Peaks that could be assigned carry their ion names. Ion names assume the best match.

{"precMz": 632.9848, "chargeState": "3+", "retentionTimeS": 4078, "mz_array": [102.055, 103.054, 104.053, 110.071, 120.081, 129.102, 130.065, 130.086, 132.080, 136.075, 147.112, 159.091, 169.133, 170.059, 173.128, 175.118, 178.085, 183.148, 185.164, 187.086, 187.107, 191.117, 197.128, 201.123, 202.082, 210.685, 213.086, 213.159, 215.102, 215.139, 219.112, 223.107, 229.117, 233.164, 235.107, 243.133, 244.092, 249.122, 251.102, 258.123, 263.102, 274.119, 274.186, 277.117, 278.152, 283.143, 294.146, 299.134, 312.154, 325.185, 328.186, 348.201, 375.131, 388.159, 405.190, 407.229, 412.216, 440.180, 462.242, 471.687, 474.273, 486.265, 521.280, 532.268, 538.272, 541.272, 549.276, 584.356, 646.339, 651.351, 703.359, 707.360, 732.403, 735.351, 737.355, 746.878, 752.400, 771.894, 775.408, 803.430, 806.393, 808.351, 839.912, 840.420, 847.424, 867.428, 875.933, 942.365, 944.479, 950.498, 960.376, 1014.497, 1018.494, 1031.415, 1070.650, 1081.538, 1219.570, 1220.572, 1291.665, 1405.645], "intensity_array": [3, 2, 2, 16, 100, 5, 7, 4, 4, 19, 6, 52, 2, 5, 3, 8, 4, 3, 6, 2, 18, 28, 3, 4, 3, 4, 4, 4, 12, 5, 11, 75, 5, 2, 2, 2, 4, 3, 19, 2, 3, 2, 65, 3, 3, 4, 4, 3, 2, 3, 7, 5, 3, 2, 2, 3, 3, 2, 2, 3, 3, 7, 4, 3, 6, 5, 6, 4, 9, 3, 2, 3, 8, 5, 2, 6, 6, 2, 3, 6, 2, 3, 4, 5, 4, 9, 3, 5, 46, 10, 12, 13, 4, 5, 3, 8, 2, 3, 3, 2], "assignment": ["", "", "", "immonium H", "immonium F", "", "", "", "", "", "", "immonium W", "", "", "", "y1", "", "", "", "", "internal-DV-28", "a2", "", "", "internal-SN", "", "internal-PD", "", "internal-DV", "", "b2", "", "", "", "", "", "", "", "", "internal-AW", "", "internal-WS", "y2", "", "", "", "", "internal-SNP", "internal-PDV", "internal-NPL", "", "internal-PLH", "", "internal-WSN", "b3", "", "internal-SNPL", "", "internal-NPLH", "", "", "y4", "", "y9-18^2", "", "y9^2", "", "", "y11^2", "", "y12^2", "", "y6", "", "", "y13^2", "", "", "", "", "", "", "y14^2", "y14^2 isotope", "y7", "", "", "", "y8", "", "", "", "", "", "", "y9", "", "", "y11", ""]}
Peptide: FAWSNPLHPDVFPDVR - 99%
Modifications: none
Chemical formula: C90H125N23O23
Mass error: +0.4 ppm
Explained intensity: 55%
Backbone bonds with an ion: 11 of 15
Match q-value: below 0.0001
Protein: sphinganine-1-phosphate aldolase (LOC116287788, A0A6P8H4J0)
Residues: 188-203
Measured neutral mass: 1895.933 Da

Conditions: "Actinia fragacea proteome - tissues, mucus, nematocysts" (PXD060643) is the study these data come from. The sample material stems from Actinia fragacea. Sample details: material: nematocysts; extract: SDT buffer protein extract, trypsin digest. Digestion: trypsin. Acquisition was done on Q Exactive HF.